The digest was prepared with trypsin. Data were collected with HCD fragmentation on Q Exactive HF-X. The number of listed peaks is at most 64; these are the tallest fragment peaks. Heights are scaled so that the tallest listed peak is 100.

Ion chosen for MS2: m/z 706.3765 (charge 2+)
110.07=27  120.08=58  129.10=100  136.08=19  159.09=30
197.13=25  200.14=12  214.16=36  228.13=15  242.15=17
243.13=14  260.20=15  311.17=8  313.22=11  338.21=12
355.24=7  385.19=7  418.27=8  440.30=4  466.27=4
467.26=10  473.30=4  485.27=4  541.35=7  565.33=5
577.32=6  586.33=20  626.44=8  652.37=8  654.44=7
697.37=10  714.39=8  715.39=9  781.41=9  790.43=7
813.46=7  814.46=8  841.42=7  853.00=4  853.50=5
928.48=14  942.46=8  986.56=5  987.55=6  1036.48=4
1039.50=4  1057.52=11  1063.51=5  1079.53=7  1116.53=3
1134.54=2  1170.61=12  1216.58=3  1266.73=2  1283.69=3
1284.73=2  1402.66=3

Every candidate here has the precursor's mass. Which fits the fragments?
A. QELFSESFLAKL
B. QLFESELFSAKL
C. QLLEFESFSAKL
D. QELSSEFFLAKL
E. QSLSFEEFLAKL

Option C. Matching b and y ions: 2 for A, 6 for B, 11 for C, 2 for D and 2 for E.

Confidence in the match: 99%
Assignments:
- imm. F, 120.08
- a2, 214.16
- b2, 242.15
- y2, 260.20
- y3-H2O, 313.22
- b3-NH3, 338.21
- b3, 355.24
- y4, 418.27
- b4-H2O, 466.27
- y5, 565.33
- y6, 652.37
- parent-H2O²⁺, 697.37
- y7, 781.41
- y8, 928.48
- y9, 1057.52
- b9-H2O, 1063.51
- b10-H2O, 1134.54
- y10, 1170.61
- y11, 1283.69
Further peaks fit a co-eluting peptide: IGGIGTVPVGRVETGVLKPGMVVTFAPVNVTTEVK/5 at m/z 705.20, with b3 228.13, y5 577.32, y7 790.43, y9 986.56